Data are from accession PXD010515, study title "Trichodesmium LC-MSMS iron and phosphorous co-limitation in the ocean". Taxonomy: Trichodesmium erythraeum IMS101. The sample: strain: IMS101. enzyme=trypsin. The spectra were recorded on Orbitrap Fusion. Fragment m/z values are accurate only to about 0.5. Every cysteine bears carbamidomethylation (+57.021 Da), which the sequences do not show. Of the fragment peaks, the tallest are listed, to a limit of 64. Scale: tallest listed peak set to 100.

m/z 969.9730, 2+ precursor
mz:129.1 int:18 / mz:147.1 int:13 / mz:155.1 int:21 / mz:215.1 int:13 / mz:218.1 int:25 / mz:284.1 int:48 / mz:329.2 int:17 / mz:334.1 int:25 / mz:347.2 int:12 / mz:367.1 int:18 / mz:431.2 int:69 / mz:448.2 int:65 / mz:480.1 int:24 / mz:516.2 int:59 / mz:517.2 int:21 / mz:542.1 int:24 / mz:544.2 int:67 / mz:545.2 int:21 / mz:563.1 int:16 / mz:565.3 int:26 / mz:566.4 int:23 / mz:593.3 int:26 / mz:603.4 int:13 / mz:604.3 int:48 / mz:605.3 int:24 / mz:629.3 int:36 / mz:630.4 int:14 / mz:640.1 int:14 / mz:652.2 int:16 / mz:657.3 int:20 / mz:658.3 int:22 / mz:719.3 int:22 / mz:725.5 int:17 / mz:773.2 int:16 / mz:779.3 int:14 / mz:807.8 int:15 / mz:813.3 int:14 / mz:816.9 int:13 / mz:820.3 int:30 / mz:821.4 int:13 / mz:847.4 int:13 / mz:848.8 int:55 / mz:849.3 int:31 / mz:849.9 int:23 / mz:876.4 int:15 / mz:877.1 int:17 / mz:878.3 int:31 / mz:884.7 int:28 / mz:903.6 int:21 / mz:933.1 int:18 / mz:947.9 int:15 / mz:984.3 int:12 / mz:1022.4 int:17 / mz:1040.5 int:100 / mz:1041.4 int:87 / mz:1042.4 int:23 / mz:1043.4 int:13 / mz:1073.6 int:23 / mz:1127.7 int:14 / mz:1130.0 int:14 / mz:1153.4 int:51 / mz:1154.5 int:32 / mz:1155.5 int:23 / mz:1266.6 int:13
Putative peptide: LEPGEM[Oxidation]LIGYTDGVTEAK
P(correct): 98%
Mods: oxidation on M6
Chemical formula: C84H135N19O31S
Precursor error: +1.2 ppm
Intensity explained: 38%
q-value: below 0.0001
Protein match: Serine phosphatase (Tery_5014, Q10UZ8)
Protein positions: 387-404
Organism: Trichodesmium erythraeum
Peak identities:
y1+ +K	147.1
y2+ +A	218.1
y3+ +E	347.2
y4+ +T	448.2
y6+ +GV	604.3
y7+ +D	719.3
y8+ +T	820.3
y10+ +GY	1040.5
y11+ +I	1153.4
y12+ +L	1266.6
y16++	848.8
y1-H2O+	129.1
y3-H2O+	329.2
y4-NH3+	431.2
y10-H2O+	1022.4
a2+	215.1
y6+ iso1	605.3
y8+ iso1	821.4
y11+ iso1	1154.5